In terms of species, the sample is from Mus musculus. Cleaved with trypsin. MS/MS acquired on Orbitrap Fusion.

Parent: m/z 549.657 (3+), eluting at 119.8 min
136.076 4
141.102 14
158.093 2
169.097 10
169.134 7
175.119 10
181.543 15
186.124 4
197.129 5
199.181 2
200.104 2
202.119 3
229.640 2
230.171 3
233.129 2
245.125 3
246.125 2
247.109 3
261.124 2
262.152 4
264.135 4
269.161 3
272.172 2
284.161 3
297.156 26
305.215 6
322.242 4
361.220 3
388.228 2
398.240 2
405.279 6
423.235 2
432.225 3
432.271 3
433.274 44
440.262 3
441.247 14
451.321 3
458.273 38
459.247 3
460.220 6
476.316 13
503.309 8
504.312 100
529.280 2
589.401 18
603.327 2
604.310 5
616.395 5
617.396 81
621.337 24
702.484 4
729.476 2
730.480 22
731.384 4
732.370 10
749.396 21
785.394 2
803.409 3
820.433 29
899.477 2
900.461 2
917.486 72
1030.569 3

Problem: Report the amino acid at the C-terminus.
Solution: Arginine (R).

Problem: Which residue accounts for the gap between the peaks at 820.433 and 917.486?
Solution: The match is proline (P): gap 97.053, residue mass 97.053.

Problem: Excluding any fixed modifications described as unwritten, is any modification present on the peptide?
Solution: Yes, the peptide bears a TMTpro tag on the N-terminus.

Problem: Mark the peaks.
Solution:
* 504.31 = b2
* 617.40 = b3
* 917.49 = y8
* 433.27 = b1
* 458.27 = y4
* 820.43 = y7
* 297.16 = internal PAQ
* 621.34 = y5
* 730.48 = b4
* 749.40 = y6
* 589.40 = a3
* 141.10 = internal PA-CO
* 441.25 = y4-NH3
* 476.32 = a2
* 169.10 = internal PA
* 175.12 = y1
* 732.37 = y6-NH3
* 169.13 = internal PV-CO
* 460.22 = internal PAQY
* 305.22 = cleaved tag
* 405.28 = a1
* 604.31 = y5-NH3
* 197.13 = internal PV
* 731.38 = y6-H2O
* 702.48 = a4
* 262.15 = y2
* 136.08 = immonium Y
* 459.25 = y8²⁺
* 245.13 = y2-NH3
* 284.16 = internal PVS
* 803.41 = y7-NH3
* 1030.57 = y9
* 440.26 = y4-H2O
* 361.22 = y3
* 900.46 = y8-NH3
* 158.09 = y1-NH3
* 229.64 = y4²⁺
* 899.48 = y8-H2O
* 200.10 = internal AQ
* 261.12 = internal YP
* 233.13 = internal YP-CO
* 603.33 = y5-H2O

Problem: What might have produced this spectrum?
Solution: (+304.21)-QALLPAQYPVSR (prob. 99%)

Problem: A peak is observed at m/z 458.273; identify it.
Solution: The ion y4 accounts for m/z 458.273: the last 4 residues (PVSR), charge 1+.

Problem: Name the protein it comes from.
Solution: G protein-regulated inducer of neurite outgrowth 3 (Gprin3, Q8BWS5), residues 274 to 285.

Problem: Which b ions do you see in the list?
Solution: b1, b2, b3 and b4.